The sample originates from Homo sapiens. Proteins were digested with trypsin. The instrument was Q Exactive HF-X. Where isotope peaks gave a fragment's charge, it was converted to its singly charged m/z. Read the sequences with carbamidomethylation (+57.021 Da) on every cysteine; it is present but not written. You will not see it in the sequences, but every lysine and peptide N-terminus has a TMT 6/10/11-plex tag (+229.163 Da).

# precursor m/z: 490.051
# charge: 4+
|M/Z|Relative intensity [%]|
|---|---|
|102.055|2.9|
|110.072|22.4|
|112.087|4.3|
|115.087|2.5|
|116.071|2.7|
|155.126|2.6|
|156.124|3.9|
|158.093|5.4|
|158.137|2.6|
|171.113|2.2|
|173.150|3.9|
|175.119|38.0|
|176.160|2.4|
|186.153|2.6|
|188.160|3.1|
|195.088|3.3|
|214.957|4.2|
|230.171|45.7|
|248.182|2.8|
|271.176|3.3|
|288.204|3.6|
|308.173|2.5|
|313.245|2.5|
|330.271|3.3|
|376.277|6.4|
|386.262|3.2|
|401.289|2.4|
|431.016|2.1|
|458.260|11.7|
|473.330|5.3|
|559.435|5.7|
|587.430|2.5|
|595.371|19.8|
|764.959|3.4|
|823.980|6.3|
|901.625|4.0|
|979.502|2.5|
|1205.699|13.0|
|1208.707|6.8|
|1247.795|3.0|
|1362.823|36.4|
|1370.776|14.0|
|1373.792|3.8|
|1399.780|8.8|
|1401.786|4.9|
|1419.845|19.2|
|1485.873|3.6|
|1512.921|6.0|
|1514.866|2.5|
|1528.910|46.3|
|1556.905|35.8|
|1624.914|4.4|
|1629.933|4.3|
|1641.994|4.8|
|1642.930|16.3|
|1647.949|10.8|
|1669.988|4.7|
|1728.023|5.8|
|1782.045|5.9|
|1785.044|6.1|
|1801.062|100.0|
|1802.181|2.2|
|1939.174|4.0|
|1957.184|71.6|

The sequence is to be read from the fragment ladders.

For precursor m/z 490.051 and charge 4+: neutral mass 1956.175 Da.

y ladder from the C-terminus, baseline water + proton = 19.018:
y1 175.119: +156.101 = R
y2 288.204: +113.085 = L/I
y3 401.289: +113.085 = L/I
y5 595.371: +194.082 = a gap that could be G + H
From: last y ion; to: whole peptide (MH+); difference: 1361.81 = residues left unassigned

b fragments, read from the N-terminus, starting with one proton (1.007):
b1 587.430: +586.423 = K(+229.16) with the terminal +229.16
b(n) 1247.795: +660.365 = residues left unassigned
b(n) 1362.823: +115.028 = D
b(n) 1419.845: +57.022 = G
b(n) 1556.905: +137.060 = H
b(n) 1669.988: +113.083 = L/I
From the last b ion up to MH+ less water: 269.18 = a gap that could be L/I + R

Partial sequence: K(660.365 Da)DGHLLR. Leu and Ile weigh the same, so both are written L.

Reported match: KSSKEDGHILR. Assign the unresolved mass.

660.365 = SSK(tmt)E (calculated 660.365)
The peptide's calculated mass is 1956.172 Da.

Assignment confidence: near certain
Peaks accounted for:
  1957.184 precursor
  1528.910 a8
  230.171 whole tag
  175.119 y1
  1362.823 b6
  1556.905 b8
  110.072 imm H
  595.371 y5
  1419.845 b7
  559.435 a1
  158.093 y1-NH3
  1641.994 a9
  1669.988 b9
  112.087 imm R-NH3
  288.204 y2
  271.176 y2-NH3
  1247.795 b5
  102.055 imm E
  308.173 internal GHI
  587.430 b1
  401.289 y3